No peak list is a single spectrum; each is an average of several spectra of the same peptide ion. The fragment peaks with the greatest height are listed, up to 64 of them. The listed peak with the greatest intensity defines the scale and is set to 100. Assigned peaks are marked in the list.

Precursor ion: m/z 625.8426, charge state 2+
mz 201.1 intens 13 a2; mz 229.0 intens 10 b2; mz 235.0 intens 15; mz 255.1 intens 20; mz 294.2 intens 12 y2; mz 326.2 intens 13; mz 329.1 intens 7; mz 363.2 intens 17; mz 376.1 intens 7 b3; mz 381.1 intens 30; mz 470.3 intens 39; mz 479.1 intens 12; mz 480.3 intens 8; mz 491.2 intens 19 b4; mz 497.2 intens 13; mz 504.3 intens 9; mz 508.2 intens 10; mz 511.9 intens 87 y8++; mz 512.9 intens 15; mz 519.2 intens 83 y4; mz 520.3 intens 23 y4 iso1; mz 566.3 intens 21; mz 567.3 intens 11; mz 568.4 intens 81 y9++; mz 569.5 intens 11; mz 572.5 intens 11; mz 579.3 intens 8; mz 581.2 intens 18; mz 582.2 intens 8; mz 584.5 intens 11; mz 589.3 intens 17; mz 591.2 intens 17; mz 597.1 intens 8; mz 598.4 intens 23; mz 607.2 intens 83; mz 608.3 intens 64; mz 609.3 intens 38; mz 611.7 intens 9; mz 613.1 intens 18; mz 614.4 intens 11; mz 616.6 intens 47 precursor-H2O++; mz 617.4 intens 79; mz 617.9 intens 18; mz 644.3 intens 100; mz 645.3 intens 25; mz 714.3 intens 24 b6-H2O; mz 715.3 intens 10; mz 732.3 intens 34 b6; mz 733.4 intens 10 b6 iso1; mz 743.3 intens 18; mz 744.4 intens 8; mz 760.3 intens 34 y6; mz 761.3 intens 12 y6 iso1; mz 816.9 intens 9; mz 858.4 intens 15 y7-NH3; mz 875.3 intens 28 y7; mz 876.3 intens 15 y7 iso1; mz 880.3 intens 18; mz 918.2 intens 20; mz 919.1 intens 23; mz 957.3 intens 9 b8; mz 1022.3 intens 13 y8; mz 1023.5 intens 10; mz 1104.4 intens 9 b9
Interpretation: DLFDKLPQFK (99%)
PTMs: none; Molecular formula: C60H91N13O16; Calculated monoisotopic mass: 1249.6707 Da; Explained intensity: 39%; Bonds covered: 7 of 9; Protein: 3-octaprenyl-4-hydroxybenzoate carboxy-lyase (ubiD, P0AAB4); Residues: 106-115; Order not shown by the fragments: K5-L6, P7-Q8

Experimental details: In terms of species, the sample is from Escherichia coli. How were the ions fragmented? By CID. Fragment m/z values are accurate only to about 0.5.